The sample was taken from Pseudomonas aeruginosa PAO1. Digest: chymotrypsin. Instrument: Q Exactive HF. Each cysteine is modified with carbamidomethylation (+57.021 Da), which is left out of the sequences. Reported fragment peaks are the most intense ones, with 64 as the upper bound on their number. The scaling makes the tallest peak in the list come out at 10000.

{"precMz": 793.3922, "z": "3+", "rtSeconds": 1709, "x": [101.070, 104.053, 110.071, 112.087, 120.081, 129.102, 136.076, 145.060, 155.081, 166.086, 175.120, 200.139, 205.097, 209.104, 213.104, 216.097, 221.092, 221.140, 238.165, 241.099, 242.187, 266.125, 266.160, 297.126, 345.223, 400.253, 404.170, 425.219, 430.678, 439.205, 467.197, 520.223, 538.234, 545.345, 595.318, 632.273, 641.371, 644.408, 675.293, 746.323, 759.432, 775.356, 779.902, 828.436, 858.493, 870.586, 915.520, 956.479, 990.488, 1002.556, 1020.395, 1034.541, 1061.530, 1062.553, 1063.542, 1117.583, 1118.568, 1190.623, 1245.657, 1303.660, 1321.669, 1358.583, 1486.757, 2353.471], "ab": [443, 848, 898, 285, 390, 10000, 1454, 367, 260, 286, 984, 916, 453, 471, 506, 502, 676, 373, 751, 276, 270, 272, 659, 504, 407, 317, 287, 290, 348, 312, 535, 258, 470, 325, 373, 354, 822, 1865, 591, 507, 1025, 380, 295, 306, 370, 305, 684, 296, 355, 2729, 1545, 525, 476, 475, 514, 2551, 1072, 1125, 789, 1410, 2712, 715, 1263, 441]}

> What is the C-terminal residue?
It is arginine (R).

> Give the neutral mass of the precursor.
With 1.00728 as the proton mass, (m/z − 1.00728) × 3 = 2377.155 Da.

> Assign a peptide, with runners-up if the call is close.
GSQGHAHACNLKDSGVDVTVGLR
Conf.: 99%

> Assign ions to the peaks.
Q immonium = 101.070, H immonium = 110.071, R-NH3 immonium = 112.087, b2 = 145.060, y1 = 175.120, GHA internal = 266.125, y3 = 345.223, a5 = 439.205, b5 = 467.197, b6-H2O = 520.223, b6 = 538.234, y5 = 545.345, y6 = 644.408, b7 = 675.293, b8 = 746.323, y7 = 759.432, y8 = 858.493, y9 = 915.520, y18^2+ = 956.479, y10 = 1002.556, b10 = 1020.395, y11 = 1117.583, y12 = 1245.657, b13-H2O = 1358.583

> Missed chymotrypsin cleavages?
The missed-cleavage count is 2, with no cut after L11 and L22.